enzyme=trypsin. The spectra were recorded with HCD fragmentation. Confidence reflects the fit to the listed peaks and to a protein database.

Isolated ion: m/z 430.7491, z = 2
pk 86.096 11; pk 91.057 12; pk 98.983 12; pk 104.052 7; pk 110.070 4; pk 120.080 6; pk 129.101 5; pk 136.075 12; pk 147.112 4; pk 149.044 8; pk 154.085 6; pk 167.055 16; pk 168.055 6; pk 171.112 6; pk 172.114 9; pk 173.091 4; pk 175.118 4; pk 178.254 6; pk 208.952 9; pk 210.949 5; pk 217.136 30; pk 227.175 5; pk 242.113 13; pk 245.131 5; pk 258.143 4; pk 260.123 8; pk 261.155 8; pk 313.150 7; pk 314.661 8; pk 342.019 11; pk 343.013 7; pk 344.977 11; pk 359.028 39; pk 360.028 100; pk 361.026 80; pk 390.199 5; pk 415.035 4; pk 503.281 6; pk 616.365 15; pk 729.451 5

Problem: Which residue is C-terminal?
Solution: It is lysine (K).

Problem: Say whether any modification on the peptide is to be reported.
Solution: No, there is none to report.

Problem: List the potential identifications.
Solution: MLLLENK 0.99

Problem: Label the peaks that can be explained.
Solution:
147.112	y1
261.155	y2
390.199	y3
503.281	y4
616.365	y5
729.451	y6
245.131	b2
129.101	y1-18
217.136	a2
86.096	imm L/I
104.052	imm M